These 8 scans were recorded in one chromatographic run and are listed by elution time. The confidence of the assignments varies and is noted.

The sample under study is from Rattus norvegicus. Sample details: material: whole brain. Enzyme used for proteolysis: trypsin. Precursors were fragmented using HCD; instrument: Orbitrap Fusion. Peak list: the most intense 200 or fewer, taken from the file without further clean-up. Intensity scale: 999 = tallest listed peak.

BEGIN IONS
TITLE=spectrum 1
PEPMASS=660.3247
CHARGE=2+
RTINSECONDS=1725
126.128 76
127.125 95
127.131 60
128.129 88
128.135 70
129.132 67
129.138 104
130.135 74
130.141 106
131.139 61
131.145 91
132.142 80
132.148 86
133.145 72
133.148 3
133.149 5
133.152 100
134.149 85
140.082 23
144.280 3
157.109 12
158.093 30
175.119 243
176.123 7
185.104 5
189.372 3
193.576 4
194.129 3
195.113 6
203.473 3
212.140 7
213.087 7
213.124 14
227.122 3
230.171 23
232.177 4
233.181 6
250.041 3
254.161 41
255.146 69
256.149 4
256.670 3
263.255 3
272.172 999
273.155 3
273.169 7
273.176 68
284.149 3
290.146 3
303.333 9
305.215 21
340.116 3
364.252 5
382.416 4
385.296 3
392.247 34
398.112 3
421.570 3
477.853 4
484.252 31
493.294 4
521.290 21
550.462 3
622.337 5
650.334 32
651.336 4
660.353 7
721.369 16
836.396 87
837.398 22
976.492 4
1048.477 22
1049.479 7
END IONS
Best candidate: (+304.21)-SEEADPDPR
Estimated confidence: 99%
Monoisotopic mass: 1318.6326 Da; Cleavages seen: 7 of 8; Neutral mass: 1318.635 Da
Peak identities:
  272.172 y2
  175.119 y1
  130.141 reporter
  129.138 reporter
  133.152 reporter
  127.125 reporter
  131.145 reporter
  128.129 reporter
  836.396 b5
  132.148 reporter
  134.149 reporter
  132.142 reporter
  126.128 reporter
  130.135 reporter
  133.145 reporter
  128.135 reporter
  255.146 y2-17
  273.176 y2 13C
  129.132 reporter
  131.139 reporter
  127.131 reporter
  254.161 y2-18
  392.247 b1
  650.334 b3
  484.252 y4
  158.093 y1-17
  837.398 b5 13C
  1048.477 b7
  521.290 b2
  305.215 tag ion
  721.369 b4
  157.109 y1-18
  1049.479 b7 13C
  176.123 y1 13C
  213.087 internal-DP
  622.337 a3
  133.149 reporter
  364.252 a1
  256.149 y2-17 13C
  493.294 a2
  651.336 b3 13C
  133.148 reporter

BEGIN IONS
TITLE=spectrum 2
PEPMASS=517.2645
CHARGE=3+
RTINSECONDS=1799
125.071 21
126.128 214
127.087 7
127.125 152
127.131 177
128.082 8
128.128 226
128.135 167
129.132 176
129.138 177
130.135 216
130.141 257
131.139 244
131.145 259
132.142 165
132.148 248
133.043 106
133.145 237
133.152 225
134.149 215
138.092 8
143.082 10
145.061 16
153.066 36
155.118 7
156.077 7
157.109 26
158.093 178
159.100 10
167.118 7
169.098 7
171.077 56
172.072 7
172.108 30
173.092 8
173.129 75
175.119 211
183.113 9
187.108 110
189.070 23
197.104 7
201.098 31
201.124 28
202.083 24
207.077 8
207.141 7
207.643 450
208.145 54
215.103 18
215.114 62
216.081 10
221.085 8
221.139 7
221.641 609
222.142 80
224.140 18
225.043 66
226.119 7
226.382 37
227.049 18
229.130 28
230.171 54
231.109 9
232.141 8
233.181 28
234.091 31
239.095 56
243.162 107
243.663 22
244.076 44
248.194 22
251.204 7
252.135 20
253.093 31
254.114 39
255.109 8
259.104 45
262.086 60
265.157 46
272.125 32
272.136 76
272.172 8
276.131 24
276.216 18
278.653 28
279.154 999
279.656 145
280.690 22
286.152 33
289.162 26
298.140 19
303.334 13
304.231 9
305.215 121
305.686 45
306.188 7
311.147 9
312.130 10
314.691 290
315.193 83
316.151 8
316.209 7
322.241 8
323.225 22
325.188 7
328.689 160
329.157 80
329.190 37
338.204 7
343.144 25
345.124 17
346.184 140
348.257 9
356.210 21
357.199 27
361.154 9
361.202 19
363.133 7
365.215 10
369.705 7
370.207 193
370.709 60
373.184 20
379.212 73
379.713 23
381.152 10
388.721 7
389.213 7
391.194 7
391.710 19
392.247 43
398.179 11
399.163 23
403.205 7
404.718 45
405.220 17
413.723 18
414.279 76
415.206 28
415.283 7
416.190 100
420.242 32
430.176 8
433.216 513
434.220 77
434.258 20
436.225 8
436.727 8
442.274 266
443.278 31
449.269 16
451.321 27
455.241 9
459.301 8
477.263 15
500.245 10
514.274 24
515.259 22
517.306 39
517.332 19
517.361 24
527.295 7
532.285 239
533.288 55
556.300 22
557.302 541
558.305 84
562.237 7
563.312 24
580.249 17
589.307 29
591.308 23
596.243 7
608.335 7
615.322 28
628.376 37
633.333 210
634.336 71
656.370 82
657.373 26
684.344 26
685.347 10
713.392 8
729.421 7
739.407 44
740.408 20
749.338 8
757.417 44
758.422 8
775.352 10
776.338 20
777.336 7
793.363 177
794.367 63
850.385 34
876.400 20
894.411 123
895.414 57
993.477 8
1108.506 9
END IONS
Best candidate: (+304.21)-HDVTC(+57.02)TVSGGGR
Estimated confidence: 99%
Monoisotopic mass: 1548.7639 Da; Cleavages seen: 11 of 11; Species: Rattus norvegicus; Neutral mass: 1548.772 Da
Peak identities:
  279.154 b2(2+)
  221.641 b1(2+)
  557.302 b2
  433.216 y5
  442.274 b1
  131.145 reporter
  130.141 reporter
  132.148 reporter
  131.139 reporter
  532.285 y6
  133.145 reporter
  128.128 reporter
  133.152 reporter
  130.135 reporter
  134.149 reporter
  126.128 reporter
  175.119 y1
  633.333 y7
  370.207 b4-18(2+)
  158.093 y1-17
  129.138 reporter
  127.131 reporter
  793.363 y8
  129.132 reporter
  128.135 reporter
  132.142 reporter
  328.689 b3(2+)
  127.125 reporter
  279.656 b2(2+) 13C
  346.184 y4
  894.411 y9
  305.215 tag ion
  187.108 internal-VS
  133.043 imm. C(cam)
  416.190 y5-17
  558.305 b2 13C
  656.370 b3
  222.142 b1(2+) 13C
  329.157 y4-17
  434.220 y5 13C
  272.136 y3-17
  414.279 a1
  173.129 internal-VT-28
  379.212 b4(2+)
  634.336 y7 13C
  794.367 y8 13C
  215.114 y2-17
  370.709 b4-18(2+) 13C
  262.086 internal-TC(+57.02)
  895.414 y9 13C
  533.288 y6 13C
  259.104 internal-SGGG
  244.076 internal-TC(+57.02)-18
  757.417 b4
  739.407 b4-18
  329.190 b3(2+) 13C
  628.376 a3
  443.278 b1 13C
  234.091 internal-TC(+57.02)-28
  201.124 internal-VT
  615.322 y7-18
  415.206 y5-18
  157.109 y1-18
  657.373 b3 13C
  289.162 y3
  343.144 internal-VTC(+57.02)-18
  202.083 internal-SGG
  514.274 y6-18
  379.713 b4(2+) 13C
  515.259 y6-17
  740.408 b4-18 13C
  776.338 y8-17
  876.400 y9-18
  298.140 internal-DVT-18
  215.103 internal-DV
  345.124 internal-TC(+57.02)T-18
  145.061 internal-SG
  775.352 y8-18
  361.154 internal-VTC(+57.02)
  1108.506 y11
  183.113 internal-VT-18
  758.422 b4 13C
  993.477 y10
  316.151 internal-DVT
  232.141 y2
  363.133 internal-TC(+57.02)T
  415.283 a1 13C
  777.336 y8-17 13C
  729.421 a4
  172.072 internal-GGG
  169.098 internal-VS-18

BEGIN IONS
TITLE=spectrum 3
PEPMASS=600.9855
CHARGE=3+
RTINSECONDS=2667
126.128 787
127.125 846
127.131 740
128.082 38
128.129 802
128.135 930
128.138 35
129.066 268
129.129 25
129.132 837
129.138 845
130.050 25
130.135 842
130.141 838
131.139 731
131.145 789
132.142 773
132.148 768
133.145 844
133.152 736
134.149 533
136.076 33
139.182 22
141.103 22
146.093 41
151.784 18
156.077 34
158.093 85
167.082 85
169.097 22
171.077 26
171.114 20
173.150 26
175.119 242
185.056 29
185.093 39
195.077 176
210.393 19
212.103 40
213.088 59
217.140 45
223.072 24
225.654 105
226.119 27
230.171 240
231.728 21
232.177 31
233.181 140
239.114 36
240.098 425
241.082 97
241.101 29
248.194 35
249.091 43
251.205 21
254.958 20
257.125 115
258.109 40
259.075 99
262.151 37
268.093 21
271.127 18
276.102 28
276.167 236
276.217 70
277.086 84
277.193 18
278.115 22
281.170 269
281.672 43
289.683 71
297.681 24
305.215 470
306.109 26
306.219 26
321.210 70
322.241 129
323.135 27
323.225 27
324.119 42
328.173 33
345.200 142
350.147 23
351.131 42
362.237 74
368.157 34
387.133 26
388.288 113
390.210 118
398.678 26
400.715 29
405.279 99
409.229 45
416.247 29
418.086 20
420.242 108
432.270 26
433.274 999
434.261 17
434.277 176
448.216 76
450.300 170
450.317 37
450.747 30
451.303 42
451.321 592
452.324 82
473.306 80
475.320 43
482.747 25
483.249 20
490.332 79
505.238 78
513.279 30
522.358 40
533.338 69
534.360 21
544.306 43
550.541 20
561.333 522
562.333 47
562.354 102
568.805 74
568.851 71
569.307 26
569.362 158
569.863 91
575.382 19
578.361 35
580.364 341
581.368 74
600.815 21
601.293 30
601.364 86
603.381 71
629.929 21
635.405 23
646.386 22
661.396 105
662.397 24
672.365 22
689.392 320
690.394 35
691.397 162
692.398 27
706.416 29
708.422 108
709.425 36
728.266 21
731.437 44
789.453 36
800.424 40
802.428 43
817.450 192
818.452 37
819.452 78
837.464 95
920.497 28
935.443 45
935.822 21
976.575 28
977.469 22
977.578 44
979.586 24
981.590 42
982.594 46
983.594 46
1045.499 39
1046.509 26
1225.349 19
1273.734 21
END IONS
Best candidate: (+304.21)-QQQQM(+15.99)EQEK(+304.21)
Estimated confidence: 99%
Monoisotopic mass: 1799.9333 Da; Cleavages seen: 8 of 8; Neutral mass: 1799.935 Da
Peak identities:
  433.274 b1
  128.135 reporter
  127.125 reporter
  129.138 reporter
  133.145 reporter
  130.135 reporter
  130.141 reporter
  129.132 reporter
  128.129 reporter
  131.145 reporter
  126.128 reporter
  132.142 reporter
  132.148 reporter
  127.131 reporter
  133.152 reporter
  131.139 reporter
  451.321 y1
  134.149 reporter
  561.333 b2
  305.215 tag ion
  580.364 y2
  689.392 b3
  817.450 b4
  434.277 b1 13C
  691.397 y3-17
  708.422 y3
  661.396 a3
  562.354 y2-18
  405.279 a1
  837.464 y4
  452.324 y1 13C
  819.452 y4-18
  581.368 y2 13C
  533.338 a2
  562.333 b2 13C
  544.306 b2-17
  800.424 b4-17
  818.452 b4 13C
  709.425 y3 13C
  789.453 a4
  690.394 b3 13C
  128.138 reporter
  920.497 y5-64
  692.398 y3-17 13C
  306.219 tag ion 13C
  129.129 reporter
  662.397 a3 13C
  672.365 b3-17

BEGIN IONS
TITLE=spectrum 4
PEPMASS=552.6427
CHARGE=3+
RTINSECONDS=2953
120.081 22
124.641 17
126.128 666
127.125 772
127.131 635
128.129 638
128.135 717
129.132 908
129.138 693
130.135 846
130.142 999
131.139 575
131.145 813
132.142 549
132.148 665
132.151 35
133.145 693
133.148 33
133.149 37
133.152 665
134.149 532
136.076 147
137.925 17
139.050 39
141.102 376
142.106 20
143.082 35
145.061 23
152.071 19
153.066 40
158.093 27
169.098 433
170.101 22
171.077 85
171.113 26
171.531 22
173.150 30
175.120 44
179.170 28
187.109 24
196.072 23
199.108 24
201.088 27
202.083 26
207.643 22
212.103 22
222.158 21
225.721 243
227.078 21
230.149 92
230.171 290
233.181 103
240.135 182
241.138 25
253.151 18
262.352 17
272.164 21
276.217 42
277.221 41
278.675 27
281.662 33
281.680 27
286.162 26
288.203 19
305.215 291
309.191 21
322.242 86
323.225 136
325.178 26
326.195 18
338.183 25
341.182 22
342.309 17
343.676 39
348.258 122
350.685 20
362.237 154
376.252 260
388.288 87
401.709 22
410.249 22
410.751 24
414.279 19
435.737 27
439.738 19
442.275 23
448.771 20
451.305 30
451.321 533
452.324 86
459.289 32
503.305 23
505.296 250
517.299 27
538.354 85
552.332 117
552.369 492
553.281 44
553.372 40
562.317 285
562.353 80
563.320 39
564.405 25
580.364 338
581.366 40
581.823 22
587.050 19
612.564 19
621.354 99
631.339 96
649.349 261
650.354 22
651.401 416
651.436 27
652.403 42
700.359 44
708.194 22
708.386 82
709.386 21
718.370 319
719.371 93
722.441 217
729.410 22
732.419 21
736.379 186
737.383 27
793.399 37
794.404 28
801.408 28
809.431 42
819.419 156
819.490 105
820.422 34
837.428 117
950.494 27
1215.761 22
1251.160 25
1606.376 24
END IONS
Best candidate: (+304.21)-AEGSSTPAAEK(+304.21)
Estimated confidence: 99%
Monoisotopic mass: 1654.9023 Da; Cleavages seen: 10 of 10; Species: Rattus norvegicus; Neutral mass: 1654.906 Da
Peak identities:
  130.142 reporter
  129.132 reporter
  130.135 reporter
  131.145 reporter
  127.125 reporter
  128.135 reporter
  129.138 reporter
  133.145 reporter
  126.128 reporter
  133.152 reporter
  132.148 reporter
  128.129 reporter
  127.131 reporter
  131.139 reporter
  132.142 reporter
  451.321 y1
  134.149 reporter
  169.098 internal-PA
  651.401 y3
  141.102 internal-PA-28
  580.364 y2
  718.370 b5-18
  305.215 tag ion
  562.317 b3
  649.349 b4
  376.252 b1
  505.296 b2
  722.441 y4
  736.379 b5
  240.135 internal-PAA
  819.419 b6-18
  348.258 a1
  837.428 b6
  819.490 y5
  621.354 a4
  631.339 b4-18
  719.371 b5-18 13C
  452.324 y1 13C
  708.386 a5
  562.353 y2-18
  809.431 a6
  652.403 y3 13C
  581.366 y2 13C
  563.320 b3 13C
  133.149 reporter
  143.082 internal-AA
  132.151 reporter
  820.422 b6-18 13C
  133.148 reporter
  737.383 b5 13C
  201.088 internal-AE
  281.680 y2-18(2+)
  171.113 internal-TP-28
  241.138 internal-PAA 13C
  199.108 internal-TP
  145.061 internal-GS
  410.249 y5(2+)
  170.101 internal-PA 13C
  341.182 internal-TPAA
  650.354 b4 13C
  709.386 a5 13C
  142.106 internal-PA-28 13C

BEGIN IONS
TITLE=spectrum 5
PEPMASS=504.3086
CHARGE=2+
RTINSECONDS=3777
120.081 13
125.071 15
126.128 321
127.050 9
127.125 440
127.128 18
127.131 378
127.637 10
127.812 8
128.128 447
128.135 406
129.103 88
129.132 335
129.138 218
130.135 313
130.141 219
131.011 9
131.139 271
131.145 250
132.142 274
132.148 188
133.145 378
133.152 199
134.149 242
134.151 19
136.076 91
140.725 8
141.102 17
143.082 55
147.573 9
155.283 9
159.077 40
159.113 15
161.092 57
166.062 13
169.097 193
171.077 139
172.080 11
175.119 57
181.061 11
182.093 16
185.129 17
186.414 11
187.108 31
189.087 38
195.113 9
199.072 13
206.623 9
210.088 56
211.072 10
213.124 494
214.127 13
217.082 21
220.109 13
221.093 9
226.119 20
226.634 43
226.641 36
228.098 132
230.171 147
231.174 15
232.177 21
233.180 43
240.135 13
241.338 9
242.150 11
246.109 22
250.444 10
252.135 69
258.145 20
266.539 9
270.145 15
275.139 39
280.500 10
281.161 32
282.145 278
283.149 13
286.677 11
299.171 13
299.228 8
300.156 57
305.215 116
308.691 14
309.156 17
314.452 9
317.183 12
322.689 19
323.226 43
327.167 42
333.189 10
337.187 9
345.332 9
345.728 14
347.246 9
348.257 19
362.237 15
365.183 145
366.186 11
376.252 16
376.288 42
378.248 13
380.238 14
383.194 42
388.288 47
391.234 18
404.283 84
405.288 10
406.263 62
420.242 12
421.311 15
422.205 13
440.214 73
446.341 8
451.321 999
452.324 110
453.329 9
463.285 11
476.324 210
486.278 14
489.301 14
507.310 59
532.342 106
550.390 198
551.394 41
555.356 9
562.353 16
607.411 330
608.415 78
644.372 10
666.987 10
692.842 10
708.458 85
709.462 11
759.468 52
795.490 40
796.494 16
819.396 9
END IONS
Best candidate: (+42.01)-AVSTGVK(+304.21)
Estimated confidence: 70%
Alternative assignments: something else, probability 30%
Neutral mass: 1006.603 Da
Peak identities:
  451.321 y1
  213.124 b2
  128.128 reporter
  127.125 reporter
  128.135 reporter
  133.145 reporter
  127.131 reporter
  129.132 reporter
  607.411 y3
  126.128 reporter
  130.135 reporter
  282.145 b3-18
  132.142 reporter
  131.139 reporter
  131.145 reporter
  134.149 reporter
  130.141 reporter
  129.138 reporter
  133.152 reporter
  550.390 y2
  169.097 internal-VS-18
  132.148 reporter
  171.077 internal-ST-18
  228.098 internal-STG-18
  305.215 tag ion
  452.324 y1 13C
  708.458 y4
  608.415 y3 13C
  440.214 b5-18
  300.156 b3
  161.092 internal-ST-28
  383.194 b4-18
  551.394 y2 13C
  795.490 y5
  159.077 internal-TG
  189.087 internal-ST
  187.108 internal-VS
  246.109 internal-STG
  258.145 internal-TGV
  134.151 reporter
  127.128 reporter
  185.129 a2
  796.494 y5 13C
  159.113 internal-VS-28
  345.728 y4-18(2+)
  283.149 b3-18 13C
  214.127 b2 13C
  240.135 internal-TGV-18
  709.462 y4 13C
  172.080 internal-ST-18 13C
  453.329 y1 13C2
  195.113 b2-18

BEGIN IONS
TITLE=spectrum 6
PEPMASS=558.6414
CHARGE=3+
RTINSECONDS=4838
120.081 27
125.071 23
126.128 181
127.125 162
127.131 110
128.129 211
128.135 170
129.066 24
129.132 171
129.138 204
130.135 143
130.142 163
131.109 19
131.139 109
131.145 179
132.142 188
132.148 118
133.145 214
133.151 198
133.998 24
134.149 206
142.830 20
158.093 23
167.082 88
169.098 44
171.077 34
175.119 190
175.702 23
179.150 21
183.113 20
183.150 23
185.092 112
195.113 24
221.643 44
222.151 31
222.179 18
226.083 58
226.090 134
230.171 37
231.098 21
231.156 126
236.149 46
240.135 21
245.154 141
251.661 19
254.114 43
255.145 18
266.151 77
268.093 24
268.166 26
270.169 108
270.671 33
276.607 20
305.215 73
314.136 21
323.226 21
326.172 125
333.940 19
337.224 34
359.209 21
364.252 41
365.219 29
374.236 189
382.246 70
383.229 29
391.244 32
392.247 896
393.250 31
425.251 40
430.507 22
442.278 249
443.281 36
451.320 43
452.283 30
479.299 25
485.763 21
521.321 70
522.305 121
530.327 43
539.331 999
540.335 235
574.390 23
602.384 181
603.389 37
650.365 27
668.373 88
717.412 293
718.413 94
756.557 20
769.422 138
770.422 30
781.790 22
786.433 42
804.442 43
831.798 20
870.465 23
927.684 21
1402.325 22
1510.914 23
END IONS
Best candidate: (+304.21)-SPLDSTTEPPAVR
Estimated confidence: 99%
Monoisotopic mass: 1672.8957 Da; Cleavages seen: 9 of 12; Species: Rattus norvegicus; Neutral mass: 1672.902 Da
Peak identities:
  539.331 y5
  392.247 b1
  717.412 b4
  442.278 y4
  540.335 y5 13C
  133.145 reporter
  128.129 reporter
  134.149 reporter
  129.138 reporter
  133.151 reporter
  175.119 y1
  132.142 reporter
  602.384 b3
  126.128 reporter
  131.145 reporter
  129.132 reporter
  128.135 reporter
  130.142 reporter
  127.125 reporter
  130.135 reporter
  769.422 y7
  326.172 internal-PLD
  522.305 y5-17
  132.148 reporter
  127.131 reporter
  131.139 reporter
  270.169 y5(2+)
  718.413 b4 13C
  668.373 y6
  266.151 internal-PPA
  305.215 tag ion
  169.098 internal-PA
  221.643 y4(2+)
  804.442 b5
  786.433 b5-18
  364.252 a1
  425.251 y4-17
  603.389 b3 13C
  443.281 y4 13C
  270.671 y5(2+) 13C
  393.250 b1 13C
  770.422 y7 13C
  365.219 internal-PPAV
  650.365 y6-18
  268.166 internal-PAV
  195.113 internal-PP
  158.093 y1-17
  870.465 y8
  574.390 a3
  231.098 internal-TE

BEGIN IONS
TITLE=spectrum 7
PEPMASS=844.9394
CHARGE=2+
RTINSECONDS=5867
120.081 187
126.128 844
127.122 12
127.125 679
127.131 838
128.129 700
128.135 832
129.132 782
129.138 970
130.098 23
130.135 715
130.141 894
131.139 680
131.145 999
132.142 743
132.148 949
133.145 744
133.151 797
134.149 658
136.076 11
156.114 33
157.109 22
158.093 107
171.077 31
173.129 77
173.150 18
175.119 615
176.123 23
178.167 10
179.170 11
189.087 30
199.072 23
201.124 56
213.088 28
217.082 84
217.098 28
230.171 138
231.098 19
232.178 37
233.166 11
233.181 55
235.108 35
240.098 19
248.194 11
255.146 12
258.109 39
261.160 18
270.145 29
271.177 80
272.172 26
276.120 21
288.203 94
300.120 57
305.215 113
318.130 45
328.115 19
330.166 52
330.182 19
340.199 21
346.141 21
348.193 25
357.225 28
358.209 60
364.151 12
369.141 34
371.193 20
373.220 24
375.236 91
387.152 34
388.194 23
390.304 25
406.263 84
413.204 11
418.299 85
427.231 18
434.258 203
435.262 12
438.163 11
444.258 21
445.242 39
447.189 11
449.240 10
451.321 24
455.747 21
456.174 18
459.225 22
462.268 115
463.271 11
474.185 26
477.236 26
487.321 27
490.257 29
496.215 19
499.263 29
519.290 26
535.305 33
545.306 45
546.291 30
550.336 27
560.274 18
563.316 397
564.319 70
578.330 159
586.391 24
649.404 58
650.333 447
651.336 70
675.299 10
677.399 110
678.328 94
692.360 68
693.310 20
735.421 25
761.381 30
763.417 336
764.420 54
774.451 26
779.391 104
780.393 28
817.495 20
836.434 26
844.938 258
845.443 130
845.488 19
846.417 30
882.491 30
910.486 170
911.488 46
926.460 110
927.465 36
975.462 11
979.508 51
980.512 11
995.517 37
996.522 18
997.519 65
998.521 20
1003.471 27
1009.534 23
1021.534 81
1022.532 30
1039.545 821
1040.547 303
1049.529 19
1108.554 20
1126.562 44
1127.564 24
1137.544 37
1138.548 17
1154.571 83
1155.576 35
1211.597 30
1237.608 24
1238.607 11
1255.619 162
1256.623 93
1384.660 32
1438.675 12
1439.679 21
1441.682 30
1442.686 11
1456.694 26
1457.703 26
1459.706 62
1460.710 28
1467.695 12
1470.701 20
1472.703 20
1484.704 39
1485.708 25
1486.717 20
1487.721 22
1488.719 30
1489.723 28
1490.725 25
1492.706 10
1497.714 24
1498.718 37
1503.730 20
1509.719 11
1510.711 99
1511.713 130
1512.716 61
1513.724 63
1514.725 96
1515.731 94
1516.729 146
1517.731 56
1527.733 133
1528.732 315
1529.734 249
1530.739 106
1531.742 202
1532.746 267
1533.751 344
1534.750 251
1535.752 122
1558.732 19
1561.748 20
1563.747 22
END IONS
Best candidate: (+304.21)-ETDLFSETSSIR
Estimated confidence: 99%
Monoisotopic mass: 1687.8589 Da; Cleavages seen: 11 of 11; Neutral mass: 1687.864 Da
Peak identities:
  131.145 reporter
  129.138 reporter
  132.148 reporter
  130.141 reporter
  126.128 reporter
  127.131 reporter
  128.135 reporter
  1039.545 y9
  133.151 reporter
  129.132 reporter
  133.145 reporter
  132.142 reporter
  130.135 reporter
  128.129 reporter
  131.139 reporter
  127.125 reporter
  134.149 reporter
  175.119 y1
  650.333 b3
  563.316 y5
  763.417 b4
  1040.547 y9 13C
  844.938 p(2+)
  434.258 b1
  120.081 imm. F
  910.486 b5
  1255.619 y11
  845.443 p(2+) 13C
  462.268 y4
  305.215 tag ion
  926.460 y8
  158.093 y1-17
  779.391 y7
  288.203 y2
  1256.623 y11 13C
  375.236 y3
  406.263 a1
  217.082 internal-TD
  1154.571 y10
  1021.534 y9-18
  271.177 y2-17
  173.129 internal-SI-28
  564.319 y5 13C
  651.336 b3 13C
  692.360 y6
  997.519 b6
  358.209 y3-17
  300.120 internal-SET-18
  201.124 internal-SI
  764.420 b4 13C
  330.166 internal-TDL
  979.508 b6-18
  911.488 b5 13C
  545.306 y5-18
  318.130 internal-SET
  1126.562 b7
  258.109 internal-TSS-18
  445.242 y4-17
  1137.544 y10-17
  927.465 y8 13C
  1155.576 y10 13C
  235.108 internal-FS
  535.305 b2
  171.077 internal-TS-18
  1022.532 y9-18 13C
  882.491 a5
  761.381 y7-18
  546.291 y5-17
  189.087 internal-TS
  217.098 internal-FS-18
  213.088 internal-ET-18
  780.393 y7 13C
  357.225 y3-18
  477.236 internal-TDLF
  735.421 a4
  348.193 internal-LFS
  1237.608 y11-18
  1127.564 b7 13C
  176.123 y1 13C
  199.072 internal-TD-18
  157.109 y1-18
  276.120 internal-TSS
  346.141 internal-FSE-18
  444.258 y4-18
  998.521 b6 13C
  1108.554 b7-18
  231.098 internal-ET
  330.182 internal-LFS-18
  261.160 internal-LF
  1138.548 y10-17 13C
  435.262 b1 13C
  127.122 reporter
  364.151 internal-FSE
  233.166 internal-LF-28
  980.512 b6-18 13C
  1238.607 y11-18 13C
  463.271 y4 13C

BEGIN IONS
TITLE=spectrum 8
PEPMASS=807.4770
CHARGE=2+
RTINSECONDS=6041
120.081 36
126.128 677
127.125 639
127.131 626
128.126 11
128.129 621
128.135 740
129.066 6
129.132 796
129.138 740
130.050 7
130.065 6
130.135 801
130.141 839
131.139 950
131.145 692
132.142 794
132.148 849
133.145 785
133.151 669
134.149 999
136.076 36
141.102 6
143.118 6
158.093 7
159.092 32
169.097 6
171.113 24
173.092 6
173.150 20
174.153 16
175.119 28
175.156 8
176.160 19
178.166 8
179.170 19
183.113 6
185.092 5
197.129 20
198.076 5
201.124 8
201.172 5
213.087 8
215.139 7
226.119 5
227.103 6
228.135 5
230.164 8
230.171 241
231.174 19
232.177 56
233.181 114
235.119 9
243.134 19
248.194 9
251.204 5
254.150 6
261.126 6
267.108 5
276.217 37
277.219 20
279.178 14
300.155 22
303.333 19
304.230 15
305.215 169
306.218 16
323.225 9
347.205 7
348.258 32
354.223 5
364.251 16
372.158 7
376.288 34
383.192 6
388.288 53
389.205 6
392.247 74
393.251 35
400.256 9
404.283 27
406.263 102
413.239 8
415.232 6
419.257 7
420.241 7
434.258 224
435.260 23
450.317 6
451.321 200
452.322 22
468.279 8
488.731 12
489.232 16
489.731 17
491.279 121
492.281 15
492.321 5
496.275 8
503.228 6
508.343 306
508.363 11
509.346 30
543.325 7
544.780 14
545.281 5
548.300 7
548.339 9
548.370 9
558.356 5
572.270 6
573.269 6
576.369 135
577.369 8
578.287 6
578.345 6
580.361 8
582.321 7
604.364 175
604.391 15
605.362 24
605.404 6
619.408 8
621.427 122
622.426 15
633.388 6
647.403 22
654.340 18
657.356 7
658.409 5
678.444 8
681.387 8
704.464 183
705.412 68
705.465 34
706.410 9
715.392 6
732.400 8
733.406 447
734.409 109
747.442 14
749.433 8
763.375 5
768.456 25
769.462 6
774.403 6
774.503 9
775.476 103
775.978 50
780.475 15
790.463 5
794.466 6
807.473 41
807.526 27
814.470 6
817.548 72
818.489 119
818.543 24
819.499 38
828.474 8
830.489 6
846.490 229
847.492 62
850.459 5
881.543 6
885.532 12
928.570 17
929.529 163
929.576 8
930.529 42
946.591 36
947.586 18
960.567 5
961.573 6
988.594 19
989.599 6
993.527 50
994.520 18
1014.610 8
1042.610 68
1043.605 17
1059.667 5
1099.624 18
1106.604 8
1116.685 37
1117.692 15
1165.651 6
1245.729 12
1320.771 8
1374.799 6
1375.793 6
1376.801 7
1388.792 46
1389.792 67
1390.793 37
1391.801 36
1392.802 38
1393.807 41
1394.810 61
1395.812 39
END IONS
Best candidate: (+304.21)-EGLEIM(+15.99)IGK(+304.21)
Estimated confidence: 99%
Monoisotopic mass: 1612.9355 Da; Cleavages seen: 8 of 8; Species: Rattus norvegicus; Neutral mass: 1612.939 Da
Peak identities:
  134.149 reporter
  131.139 reporter
  132.148 reporter
  130.141 reporter
  130.135 reporter
  129.132 reporter
  132.142 reporter
  133.145 reporter
  129.138 reporter
  128.135 reporter
  131.145 reporter
  126.128 reporter
  133.151 reporter
  127.125 reporter
  127.131 reporter
  128.129 reporter
  733.406 b4
  508.343 y2
  846.490 b5
  434.258 b1
  451.321 y1
  704.464 y4-64
  604.364 b3
  305.215 tag ion
  929.529 b6-64
  576.369 a3
  621.427 y3
  491.279 b2
  734.409 b4 13C
  775.476 p-64(2+)
  406.263 a1
  817.548 y5-64
  705.412 a4
  1042.610 b7-64
  847.492 b5 13C
  993.527 b6
  775.978 p-64(2+) 13C
  930.529 b6-64 13C
  807.473 p(2+)
  946.591 y6-64
  705.465 y4-64 13C
  509.346 y2 13C
  768.456 y4
  171.113 internal-GL
  605.362 b3 13C
  435.260 b1 13C
  452.322 y1 13C
  300.155 internal-GLE
  243.134 internal-LE
  947.586 y6-64 13C
  1043.605 b7-64 13C
  306.218 tag ion 13C
  622.426 y3 13C
  492.281 b2 13C
  128.126 reporter
  706.410 a4 13C
  828.474 b5-18
  1106.604 b7
  413.239 internal-GLEI
  577.369 a3 13C
  215.139 internal-LE-28
  261.126 internal-IM(+15.99)
  769.462 y4 13C
  881.543 y5
  143.118 internal-GL-28
  715.392 b4-18